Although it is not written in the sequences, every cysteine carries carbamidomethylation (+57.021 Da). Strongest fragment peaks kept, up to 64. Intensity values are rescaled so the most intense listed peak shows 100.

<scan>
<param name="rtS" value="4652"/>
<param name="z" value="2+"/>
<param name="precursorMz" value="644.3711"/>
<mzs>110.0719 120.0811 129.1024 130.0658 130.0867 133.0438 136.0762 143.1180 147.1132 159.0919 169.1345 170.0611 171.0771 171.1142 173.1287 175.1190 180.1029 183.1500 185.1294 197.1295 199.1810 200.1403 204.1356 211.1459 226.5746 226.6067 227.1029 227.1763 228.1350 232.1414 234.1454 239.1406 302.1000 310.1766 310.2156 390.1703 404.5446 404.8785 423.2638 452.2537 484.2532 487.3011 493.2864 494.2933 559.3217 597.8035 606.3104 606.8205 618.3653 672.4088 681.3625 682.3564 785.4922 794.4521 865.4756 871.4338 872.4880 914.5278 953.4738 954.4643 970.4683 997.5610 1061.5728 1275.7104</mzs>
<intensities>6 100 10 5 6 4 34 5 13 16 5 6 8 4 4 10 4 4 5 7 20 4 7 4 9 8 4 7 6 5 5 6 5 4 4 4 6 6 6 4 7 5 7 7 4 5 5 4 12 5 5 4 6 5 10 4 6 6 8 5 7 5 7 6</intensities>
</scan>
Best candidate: (-17.03)-QVVIAITQTFGK
Chance of being right: 99%
PTMs: cyclisation to pyroglutamate on the N-terminus
Molecular formula: C60H98N14O17
Calculated mass: 1286.7234 Da
Error: +3.3 ppm
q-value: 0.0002
Order not fixed by the main ion series: Q1-V3, T7-Q8, T9-F10
Fragment matches:
147.11  y1
204.14  y2
452.25  y4
681.36  y6
794.45  y7
865.48  y8
310.18  b3
423.26  b4
494.29  b5
129.10  y1-18
130.09  y1-17
120.08  imm. F

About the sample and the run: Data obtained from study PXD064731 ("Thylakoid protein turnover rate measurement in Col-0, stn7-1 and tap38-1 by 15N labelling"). The material is from Arabidopsis thaliana. Sample details: strain: Col-0; genotype: wild type; treatment: 15N metabolic labelling. Cleavage enzyme: trypsin. MS2 spectra: HCD, acquired on Orbitrap Exploris 240.